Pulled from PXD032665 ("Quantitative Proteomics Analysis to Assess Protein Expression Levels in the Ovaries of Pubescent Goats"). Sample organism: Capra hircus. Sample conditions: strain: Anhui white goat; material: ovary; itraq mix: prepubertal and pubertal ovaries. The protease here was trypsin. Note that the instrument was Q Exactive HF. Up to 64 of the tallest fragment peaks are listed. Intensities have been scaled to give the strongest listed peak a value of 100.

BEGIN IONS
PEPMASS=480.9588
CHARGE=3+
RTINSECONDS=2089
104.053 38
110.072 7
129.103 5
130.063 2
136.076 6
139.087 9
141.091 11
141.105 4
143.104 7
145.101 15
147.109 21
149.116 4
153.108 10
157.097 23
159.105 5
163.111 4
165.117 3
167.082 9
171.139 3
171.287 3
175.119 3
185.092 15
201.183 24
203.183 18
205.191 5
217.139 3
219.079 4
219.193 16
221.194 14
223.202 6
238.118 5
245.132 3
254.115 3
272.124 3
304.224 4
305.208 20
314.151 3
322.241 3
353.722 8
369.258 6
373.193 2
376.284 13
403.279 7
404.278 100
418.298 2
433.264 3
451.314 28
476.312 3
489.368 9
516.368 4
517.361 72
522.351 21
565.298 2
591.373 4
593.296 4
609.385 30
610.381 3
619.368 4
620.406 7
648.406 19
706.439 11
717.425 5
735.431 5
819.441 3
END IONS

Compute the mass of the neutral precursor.
Neutral mass: 1439.855 Da; formula: (m/z − 1.00728) × 3.

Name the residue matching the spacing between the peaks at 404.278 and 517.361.
The spacing comes out at 113.083. That corresponds to leucine or isoleucine (L/I), residue mass 113.084.

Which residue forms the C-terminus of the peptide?
Lysine, i.e. K.

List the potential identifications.
(itraq8)-VLMSPSAK(itraq8)
Assignment confidence: 99%
Could also be: none

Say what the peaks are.
m/z 404.278: b1
m/z 517.361: b2
m/z 104.053: M immonium
m/z 609.385: y3
m/z 451.314: y1
m/z 157.097: int. SP-CO
m/z 522.351: y2
m/z 305.208: tag ion
m/z 648.406: b3
m/z 185.092: int. SP
m/z 376.284: a1
m/z 706.439: y4
m/z 489.368: a2
m/z 167.082: int. SP-H2O
m/z 353.722: y4++
m/z 620.406: a3
m/z 717.425: b4-H2O
m/z 735.431: b4
m/z 219.079: int. MS
m/z 591.373: y3-H2O
m/z 272.124: int. SPS
m/z 245.132: int. LM

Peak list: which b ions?
b1, b2, b3 and b4.